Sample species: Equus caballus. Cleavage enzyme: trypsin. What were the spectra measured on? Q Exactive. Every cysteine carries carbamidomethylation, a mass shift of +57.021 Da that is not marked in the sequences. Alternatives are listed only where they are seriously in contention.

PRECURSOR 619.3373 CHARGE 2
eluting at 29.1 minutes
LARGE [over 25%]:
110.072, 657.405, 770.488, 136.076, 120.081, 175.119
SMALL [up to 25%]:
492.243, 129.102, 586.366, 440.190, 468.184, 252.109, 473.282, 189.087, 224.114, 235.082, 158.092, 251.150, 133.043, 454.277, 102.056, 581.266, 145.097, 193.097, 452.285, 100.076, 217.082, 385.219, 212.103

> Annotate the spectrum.
175.119 [y1 +R]; 473.282 [y4 +ALN]; 586.366 [y5 +L]; 657.405 [y6 +A]; 770.488 [y7 +L]; 454.277 [y8++ +H]; 217.082 [b2 +SE]; 468.184 [b4 +NH]; 581.266 [b5 +L]; 158.092 [y1-NH3]; 385.219 [y3-NH3]; 189.087 [a2]; 440.190 [a4]; 224.114 [int(NH-CO)]; 251.150 [int(HL)]; 252.109 [int(NH)]; 102.056 [Imm-E]; 110.072 [Imm-H]

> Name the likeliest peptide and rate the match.
SENHLALALNR (prob. 99%)

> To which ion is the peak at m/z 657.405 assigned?
That peak, m/z 657.405, is y6: the last 6 residues (ALALNR), charge 1+.

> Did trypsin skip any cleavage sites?
Zero.

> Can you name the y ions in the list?
y1, y4, y5, y6, y7 and y8.